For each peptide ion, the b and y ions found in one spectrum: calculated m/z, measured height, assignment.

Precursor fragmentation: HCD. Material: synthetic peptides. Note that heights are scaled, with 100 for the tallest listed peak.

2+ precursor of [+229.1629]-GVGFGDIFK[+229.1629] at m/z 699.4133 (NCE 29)
mz[287.192]=14 [b1]
mz[376.276]=29 [y1]
mz[386.260]=30 [b2]
mz[443.282]=13 [b3]
mz[523.344]=22 [y2]
mz[590.350]=19 [b4]
mz[636.428]=94 [y3]
mz[647.371]=5 [b5]
mz[751.455]=9 [y4]
mz[762.398]=100 [b6]
mz[808.477]=19 [y5]
mz[875.482]=20 [b7]
mz[955.545]=13 [y6]
mz[1012.567]=43 [y7]
mz[1022.551]=16 [b8]
mz[1111.635]=10 [y8]

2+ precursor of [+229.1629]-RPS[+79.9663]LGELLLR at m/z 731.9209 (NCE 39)
mz[175.119]=100 [y1]
mz[288.203]=9 [y2]
mz[386.271]=95 [b1]
mz[401.287]=6 [y3]
mz[475.239]=9 [b6 2+]
mz[514.371]=32 [y4]
mz[531.781]=5 [b7 2+]
mz[588.323]=2 [b8 2+]
mz[700.435]=13 [y6]
mz[813.519]=16 [y7]

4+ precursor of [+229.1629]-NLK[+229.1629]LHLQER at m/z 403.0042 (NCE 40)
mz[175.119]=38 [y1]
mz[304.162]=10 [y2]
mz[341.685]=5 [y5 2+]
mz[344.213]=56 [b1]
mz[407.781]=100 [b3 2+]
mz[432.220]=30 [y3]
mz[457.297]=17 [b2]
mz[464.323]=29 [b4 2+]
mz[532.853]=5 [b5 2+]
mz[545.304]=41 [y4]
mz[682.363]=13 [y5]
mz[795.447]=4 [y6]
mz[814.555]=2 [b3]

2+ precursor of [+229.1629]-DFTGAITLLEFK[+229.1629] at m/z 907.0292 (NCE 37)
mz[345.197]=82 [b1]
mz[376.276]=59 [y1]
mz[492.266]=38 [b2]
mz[523.344]=85 [y2]
mz[593.313]=34 [b3]
mz[650.335]=42 [b4]
mz[652.387]=53 [y3]
mz[721.372]=100 [b5]
mz[765.471]=45 [y4]
mz[834.456]=65 [b6]
mz[878.555]=26 [y5]
mz[935.504]=56 [b7]
mz[979.603]=51 [y6]
mz[1048.588]=37 [b8]
mz[1092.687]=20 [y7]
mz[1161.672]=28 [b9]
mz[1163.724]=9 [y8]
mz[1220.745]=19 [y9]
mz[1290.714]=27 [b10]
mz[1321.793]=14 [y10]
mz[1437.783]=7 [b11]
mz[1468.861]=13 [y11]

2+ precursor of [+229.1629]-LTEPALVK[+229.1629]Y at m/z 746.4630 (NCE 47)
mz[343.254]=100 [b1]
mz[444.302]=59 [b2]
mz[539.339]=41 [y2]
mz[573.345]=58 [b3]
mz[638.407]=16 [y3]
mz[670.397]=21 [b4]
mz[741.434]=31 [b5]
mz[751.492]=7 [y4]
mz[822.529]=4 [y5]
mz[854.518]=11 [b6]
mz[919.581]=9 [y6]
mz[953.587]=3 [b7]

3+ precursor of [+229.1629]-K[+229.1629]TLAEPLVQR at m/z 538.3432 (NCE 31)
mz[175.119]=37 [y1]
mz[294.218]=11 [b1 2+]
mz[303.178]=3 [y2]
mz[306.695]=7 [y5 2+]
mz[344.742]=19 [b2 2+]
mz[401.284]=38 [b3 2+]
mz[402.246]=2 [y3]
mz[436.802]=23 [b4 2+]
mz[501.323]=100 [b5 2+]
mz[513.801]=3 [y9 2+]
mz[515.330]=6 [y4]
mz[549.850]=21 [b6 2+]
mz[606.392]=72 [b7 2+]
mz[612.383]=55 [y5]
mz[655.926]=35 [b8 2+]
mz[719.955]=23 [b9 2+]
mz[741.425]=12 [y6]
mz[812.462]=27 [y7]
mz[925.547]=7 [y8]
mz[1001.640]=8 [b5]
mz[1026.594]=14 [y9]
mz[1310.845]=2 [b8]

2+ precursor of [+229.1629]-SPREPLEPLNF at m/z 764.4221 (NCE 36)
mz[166.086]=10 [y1]
mz[280.129]=23 [y2]
mz[317.202]=21 [b1]
mz[393.213]=4 [y3]
mz[398.729]=4 [b5 2+]
mz[455.271]=15 [b6 2+]
mz[490.266]=21 [y4]
mz[519.793]=100 [b7 2+]
mz[568.319]=98 [b8 2+]
mz[570.356]=10 [b3]
mz[624.861]=44 [b9 2+]
mz[681.883]=58 [b10 2+]
mz[699.399]=15 [b4]
mz[796.451]=4 [b5]
mz[829.445]=4 [y7]
mz[909.536]=13 [b6]
mz[1038.578]=81 [b7]
mz[1135.631]=4 [b8]
mz[1211.642]=25 [y10]
mz[1248.715]=13 [b9]
mz[1362.758]=4 [b10]

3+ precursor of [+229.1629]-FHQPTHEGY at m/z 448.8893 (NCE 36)
mz[182.081]=29 [y1]
mz[257.652]=13 [b2 2+]
mz[321.682]=27 [b3 2+]
mz[370.208]=2 [b4 2+]
mz[377.239]=100 [b1]
mz[420.732]=6 [b5 2+]
mz[489.261]=3 [b6 2+]
mz[505.204]=19 [y4]
mz[514.298]=98 [b2]
mz[553.783]=2 [b7 2+]
mz[582.293]=1 [b8 2+]
mz[606.252]=7 [y5]
mz[642.356]=32 [b3]
mz[703.305]=11 [y6]
mz[739.409]=2 [b4]
mz[840.457]=9 [b5]

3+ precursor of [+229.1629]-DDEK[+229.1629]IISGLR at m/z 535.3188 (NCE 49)
mz[175.119]=100 [y1]
mz[288.203]=5 [y2]
mz[345.197]=26 [b1]
mz[432.257]=16 [y4]
mz[460.224]=50 [b2]
mz[473.766]=47 [b4 2+]
mz[508.345]=1 [y7 2+]
mz[530.308]=14 [b5 2+]
mz[545.341]=11 [y5]
mz[572.866]=7 [y8 2+]
mz[586.850]=4 [b6 2+]
mz[589.267]=21 [b3]
mz[630.380]=4 [y9 2+]
mz[658.425]=6 [y6]
mz[658.877]=1 [b8 2+]
mz[715.419]=2 [b9 2+]

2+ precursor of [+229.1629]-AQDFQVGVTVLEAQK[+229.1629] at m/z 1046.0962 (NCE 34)
mz[301.207]=24 [b1]
mz[376.276]=48 [y1]
mz[429.266]=19 [b2]
mz[504.334]=33 [y2]
mz[544.293]=100 [b3]
mz[575.371]=48 [y3]
mz[691.361]=29 [b4]
mz[704.414]=29 [y4]
mz[817.498]=33 [y5]
mz[819.420]=67 [b5]
mz[916.567]=19 [y6]
mz[918.488]=43 [b6]
mz[975.510]=24 [b7]
mz[1017.614]=38 [y7]
mz[1074.578]=29 [b8]
mz[1116.683]=10 [y8]
mz[1173.704]=57 [y9]
mz[1175.626]=14 [b9]
mz[1272.772]=19 [y10]
mz[1274.694]=10 [b10]
mz[1387.778]=10 [b11]
mz[1400.831]=10 [y11]
mz[1516.821]=10 [b12]
mz[1547.899]=19 [y12]

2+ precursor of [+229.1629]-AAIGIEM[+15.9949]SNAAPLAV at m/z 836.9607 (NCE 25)
mz[189.123]=3 [y2]
mz[301.207]=1 [b1]
mz[302.207]=3 [y3]
mz[372.244]=3 [b2]
mz[399.260]=100 [y4]
mz[470.297]=10 [y5]
mz[485.328]=6 [b3]
mz[542.350]=2 [b4]
mz[655.434]=11 [b5]
mz[784.477]=8 [b6]
mz[931.512]=4 [b7]
mz[1018.544]=2 [b8]
mz[1132.587]=3 [b9]
mz[1203.624]=15 [b10]
mz[1274.661]=79 [b11]

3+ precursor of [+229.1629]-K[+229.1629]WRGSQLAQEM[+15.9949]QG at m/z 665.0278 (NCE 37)
mz[204.098]=15 [y2]
mz[294.218]=2 [b1 2+]
mz[351.133]=7 [y3]
mz[465.308]=6 [b3 2+]
mz[493.819]=1 [b4 2+]
mz[537.335]=5 [b5 2+]
mz[601.364]=50 [b6 2+]
mz[657.906]=60 [b7 2+]
mz[693.424]=100 [b8 2+]
mz[757.454]=90 [b9 2+]
mz[773.507]=1 [b2]
mz[821.975]=80 [b10 2+]
mz[895.493]=3 [b11 2+]
mz[1201.721]=2 [b6]
mz[1385.842]=3 [b8]

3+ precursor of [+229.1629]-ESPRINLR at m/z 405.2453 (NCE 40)
mz[175.119]=100 [y1]
mz[288.203]=17 [y2]
mz[350.203]=31 [b4 2+]
mz[359.213]=65 [b1]
mz[384.746]=10 [y6 2+]
mz[402.246]=40 [y3]
mz[406.745]=4 [b5 2+]
mz[428.262]=20 [y7 2+]
mz[446.245]=86 [b2]
mz[463.766]=23 [b6 2+]
mz[515.330]=42 [y4]
mz[520.309]=5 [b7 2+]
mz[699.399]=3 [b4]

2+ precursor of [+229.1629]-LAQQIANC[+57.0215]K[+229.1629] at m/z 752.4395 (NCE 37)
mz[343.254]=90 [b1]
mz[376.276]=40 [y1]
mz[414.291]=63 [b2]
mz[536.306]=41 [y2]
mz[542.350]=66 [b3]
mz[650.349]=58 [y3]
mz[670.409]=100 [b4]
mz[721.386]=93 [y4]
mz[783.493]=52 [b5]
mz[834.471]=42 [y5]
mz[854.530]=33 [b6]
mz[962.529]=29 [y6]
mz[968.573]=22 [b7]
mz[1090.588]=25 [y7]
mz[1128.603]=8 [b8]
mz[1161.625]=45 [y8]